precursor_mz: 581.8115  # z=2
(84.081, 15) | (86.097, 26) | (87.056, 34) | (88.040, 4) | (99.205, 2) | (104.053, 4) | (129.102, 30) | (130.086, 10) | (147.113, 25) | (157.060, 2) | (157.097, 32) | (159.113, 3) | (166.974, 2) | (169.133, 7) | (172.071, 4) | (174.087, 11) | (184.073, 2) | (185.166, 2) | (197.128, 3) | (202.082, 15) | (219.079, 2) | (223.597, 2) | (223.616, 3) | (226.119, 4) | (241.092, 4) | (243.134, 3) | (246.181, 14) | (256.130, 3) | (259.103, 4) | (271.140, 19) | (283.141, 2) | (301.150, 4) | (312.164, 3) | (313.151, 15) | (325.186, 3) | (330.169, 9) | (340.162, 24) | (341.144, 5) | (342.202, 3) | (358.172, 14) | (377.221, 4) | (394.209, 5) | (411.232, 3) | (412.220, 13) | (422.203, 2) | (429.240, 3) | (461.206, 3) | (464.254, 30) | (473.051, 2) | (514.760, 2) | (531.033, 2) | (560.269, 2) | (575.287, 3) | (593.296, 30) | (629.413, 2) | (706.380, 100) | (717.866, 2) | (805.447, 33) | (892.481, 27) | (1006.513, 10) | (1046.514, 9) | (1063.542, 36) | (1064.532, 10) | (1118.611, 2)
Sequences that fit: {"VGNSVLESMVK": 0.99}
Modified residues: none
Precursor error: +1.8 ppm
Explained intensity: 83%
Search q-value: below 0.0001
Protein: CoA-binding protein (NVIE_003120, A0A060HMT2)
Residues: 271-281
Fragment annotation: 147.113 = y(1); 246.181 = y(2); 377.221 = y(3); 464.254 = y(4); 593.296 = y(5); 706.380 = y(6); 805.447 = y(7); 892.481 = y(8); 1063.542 = y(10); 157.097 = b(2); 271.140 = b(3); 358.172 = b(4); 130.086 = y(1)-NH3; 575.287 = y(5)-H2O; 1046.514 = y(10)-NH3; 340.162 = b(4)-H2O; 341.144 = b(4)-NH3; 129.102 = a(2); 172.071 = int. GN; 174.087 = int. NS-CO; 184.073 = int. NS-H2O; 202.082 = int. NS; 219.079 = int. SM; 241.092 = int. GNS-H2O; 243.134 = int. LE; 259.103 = int. GNS; 283.141 = int. NSV-H2O; 301.150 = int. NSV; 330.169 = int. LES; 342.202 = int. VLE; 461.206 = int. LESM; 84.081 = K-NH3 immonium; 86.097 = L/I immonium; 87.056 = N immonium; 104.053 = M immonium

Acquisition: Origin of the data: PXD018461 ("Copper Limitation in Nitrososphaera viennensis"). The material is from Nitrososphaera viennensis EN76. Sample details: strain: EN76; material: cells; treatment: copper limitation (TETA chelator); time: 13 days; extract: TRIzol protein extract. Protease for the digest: trypsin. Instrument of acquisition: Q Exactive Plus. Note that fragments of known charge are reported as if singly charged.